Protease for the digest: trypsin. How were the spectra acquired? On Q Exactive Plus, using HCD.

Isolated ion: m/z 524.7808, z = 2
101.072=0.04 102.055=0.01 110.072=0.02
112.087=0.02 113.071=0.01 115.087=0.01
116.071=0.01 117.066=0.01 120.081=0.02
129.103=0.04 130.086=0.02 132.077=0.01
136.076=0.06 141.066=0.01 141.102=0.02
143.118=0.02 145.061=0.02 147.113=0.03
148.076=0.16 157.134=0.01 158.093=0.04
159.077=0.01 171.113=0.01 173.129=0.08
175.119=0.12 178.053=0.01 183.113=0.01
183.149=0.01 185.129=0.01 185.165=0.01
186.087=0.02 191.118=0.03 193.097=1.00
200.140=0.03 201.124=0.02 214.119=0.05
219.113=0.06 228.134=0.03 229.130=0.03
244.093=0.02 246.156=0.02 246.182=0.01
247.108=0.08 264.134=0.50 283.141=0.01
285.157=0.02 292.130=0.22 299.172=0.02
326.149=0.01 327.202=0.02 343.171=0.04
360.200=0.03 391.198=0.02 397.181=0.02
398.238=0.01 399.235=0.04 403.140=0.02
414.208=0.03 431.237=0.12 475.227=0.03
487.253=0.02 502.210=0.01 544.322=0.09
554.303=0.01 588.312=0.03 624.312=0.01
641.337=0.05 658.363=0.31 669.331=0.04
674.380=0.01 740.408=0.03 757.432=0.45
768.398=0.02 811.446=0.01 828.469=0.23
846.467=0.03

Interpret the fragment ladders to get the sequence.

Neutral precursor mass: 1047.547 Da, from m/z 524.7808 at charge 2+.

y series from the C-terminal end, starting value H2O + H+ (19.018):
y1 175.119: +156.101 = R
y2 246.156: +71.037 = A
y3 360.200: +114.044 = N
y4 431.237: +71.037 = A
y5 544.322: +113.085 = L/I
y6 658.363: +114.041 = N
y7 757.432: +99.069 = V
y8 828.469: +71.037 = A
MH+ - last y ion: 220.09 = Y with the terminal +57.02

b series read N-terminus first; origin at a proton (1.007):
b2 292.130: +291.123 = perhaps Q + Y (order unknown)
b3 391.198: +99.068 = V

matched_peptide = (cam)-YAVNIANAR; calculated_mass = 1047.546 Da. The mass differences alone cannot distinguish L from I.

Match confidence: 85%
Labelled peaks: 112.09 = immonium R-NH3 | 136.08 = immonium Y | 143.12 = int AV-CO | 157.13 = int IA-CO | 158.09 = y1-NH3 | 171.11 = int AV | 175.12 = y1 | 185.13 = int IA | 186.09 = int AN | 193.10 = a1 | 200.14 = int NI-CO | 214.12 = int VN | 228.13 = int NI | 229.13 = y2-NH3 | 246.16 = y2 | 264.13 = a2 | 285.16 = int AVN | 292.13 = b2 | 299.17 = int NIA | 327.20 = int VNI | 343.17 = y3-NH3 | 360.20 = y3 | 391.20 = b3 | 398.24 = int AVNI | 414.21 = y4-NH3 | 431.24 = y4 | 544.32 = y5 | 641.34 = y6-NH3 | 658.36 = y6 | 740.41 = y7-NH3 | 757.43 = y7 | 811.45 = y8-NH3 | 828.47 = y8